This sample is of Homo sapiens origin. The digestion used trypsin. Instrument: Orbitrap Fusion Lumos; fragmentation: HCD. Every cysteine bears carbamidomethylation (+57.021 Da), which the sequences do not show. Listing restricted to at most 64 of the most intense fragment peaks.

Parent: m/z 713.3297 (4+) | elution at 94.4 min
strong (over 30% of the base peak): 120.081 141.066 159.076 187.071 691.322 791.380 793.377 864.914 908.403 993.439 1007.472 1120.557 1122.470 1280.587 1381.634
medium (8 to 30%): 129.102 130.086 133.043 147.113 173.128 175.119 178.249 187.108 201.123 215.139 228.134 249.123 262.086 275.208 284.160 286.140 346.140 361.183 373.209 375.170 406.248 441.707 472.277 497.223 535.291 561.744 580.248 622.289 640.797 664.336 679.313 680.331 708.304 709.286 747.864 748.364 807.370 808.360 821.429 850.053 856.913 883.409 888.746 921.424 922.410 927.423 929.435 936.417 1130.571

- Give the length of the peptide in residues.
  Length: 25 residues.

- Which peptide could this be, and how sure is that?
  ADVQAHGEGQEFSITCLVDEEEMKK (confidence 99%)

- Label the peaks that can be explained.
  imm(F) at 120.081, y1-H2O at 129.102, y1-NH3 at 130.086, imm(C(cam)) at 133.043, y1 at 147.113, a2 at 159.076, internal SI-CO at 173.128, b2 at 187.071, internal SI at 201.123, internal IT at 215.139, internal VQ at 228.134, internal TC at 262.086, y2 at 275.208, b3 at 286.140, internal ITC at 375.170, y3 at 406.248, b10++ at 497.223, y4 at 535.291, b11++ at 561.744, b6 at 622.289, y10++ at 640.797, y5 at 664.336, b7 at 679.313, y11++ at 691.322, y12++ at 747.864, y12++ 13C at 748.364, y13++ at 791.380, y6 at 793.377, b8 at 808.360, y14++ at 864.914, y23+++ at 888.746, y7 at 908.403, b17++ at 922.410, y15++ at 929.435, b10 at 993.439, y8 at 1007.472, y9 at 1120.557, y10 at 1280.587, y11 at 1381.634

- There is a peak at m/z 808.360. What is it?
  At m/z 808.360 the ion is b8, which denotes the first 8 residues (ADVQAHGE), charge 1+.

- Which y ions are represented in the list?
  y1, y2, y3, y4, y5, y6, y7, y8, y9, y10, y11, y12, y13, y14, y15 and y23.